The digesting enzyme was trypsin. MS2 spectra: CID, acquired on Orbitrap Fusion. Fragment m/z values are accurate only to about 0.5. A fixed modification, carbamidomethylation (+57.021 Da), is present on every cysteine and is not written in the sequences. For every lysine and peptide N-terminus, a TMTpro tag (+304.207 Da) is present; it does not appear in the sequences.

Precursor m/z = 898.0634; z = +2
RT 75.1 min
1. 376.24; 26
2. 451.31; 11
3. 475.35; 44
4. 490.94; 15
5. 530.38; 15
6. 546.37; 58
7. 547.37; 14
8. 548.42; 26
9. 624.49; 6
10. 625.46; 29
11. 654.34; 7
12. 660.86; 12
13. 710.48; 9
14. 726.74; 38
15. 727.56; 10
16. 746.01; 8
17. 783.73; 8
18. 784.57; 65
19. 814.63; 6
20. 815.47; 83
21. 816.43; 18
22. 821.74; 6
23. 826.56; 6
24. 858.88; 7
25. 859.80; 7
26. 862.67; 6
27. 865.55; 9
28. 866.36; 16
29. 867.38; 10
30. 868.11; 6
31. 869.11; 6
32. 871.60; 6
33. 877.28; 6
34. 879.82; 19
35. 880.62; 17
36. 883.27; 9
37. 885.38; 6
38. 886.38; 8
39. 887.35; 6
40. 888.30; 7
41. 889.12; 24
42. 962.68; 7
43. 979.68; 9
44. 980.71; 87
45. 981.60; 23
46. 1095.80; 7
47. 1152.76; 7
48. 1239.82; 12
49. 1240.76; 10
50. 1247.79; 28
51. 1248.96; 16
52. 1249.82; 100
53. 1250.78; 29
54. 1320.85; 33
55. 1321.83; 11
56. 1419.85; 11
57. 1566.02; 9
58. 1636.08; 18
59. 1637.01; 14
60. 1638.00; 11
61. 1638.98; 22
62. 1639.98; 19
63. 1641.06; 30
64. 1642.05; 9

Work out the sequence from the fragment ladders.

The precursor sits at m/z 898.0634 with charge 2+, so the neutral mass is 1794.112 Da.

y series, C-terminal residue first, counted from water plus a proton (19.018):
y1 451.31: +432.29 = K(+304.21)
y2 548.42: +97.11 = P
y3 980.71: +432.29 = K(+304.21)
y4 1095.80: +115.09 = D
y5 1152.76: +56.96 = G
y6 1249.82: +97.06 = P
y7 1320.85: +71.03 = A
y8 1419.85: +99.00 = V
From: last y ion; to: whole peptide (MH+); difference: 375.27 = A with the terminal +304.21

The b series goes from the N-terminus, and its starting value is a proton (1.007):
b1 376.24: +375.23 = A with the terminal +304.21
b2 475.35: +99.11 = V
b3 546.37: +71.02 = A
b? 815.47: +269.10 = possibly L/I + R (order not shown)
b? 1247.79: +432.32 = K(+304.21)
Going from the last b ion to the whole peptide (MH+ minus water): 529.32 = possibly K(+304.21) + P (order not shown)

The assignment is AVAPGDKPK, and calculation gives its mass as 1794.119 Da.

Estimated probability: 0.99
Peaks accounted for: b1 = 376.24; y1 = 451.31; b2 = 475.35; y2-H2O = 530.38; b3 = 546.37; b3 isotope = 547.37; y2 = 548.42; b7 2+ = 624.49; b4-H2O or y6 2+ = 625.46; y7 2+ = 660.86; y8 2+ = 710.48; b6 = 815.47; b6 isotope = 816.43; prec-H2O 2+ = 889.12; y3-H2O = 962.68; y3 = 980.71; y3 isotope = 981.60; y4 = 1095.80; y5 = 1152.76; b7 = 1247.79; b7 isotope = 1248.96; y6 = 1249.82; y6 isotope = 1250.78; y7 = 1320.85; y7 isotope = 1321.83; y8 = 1419.85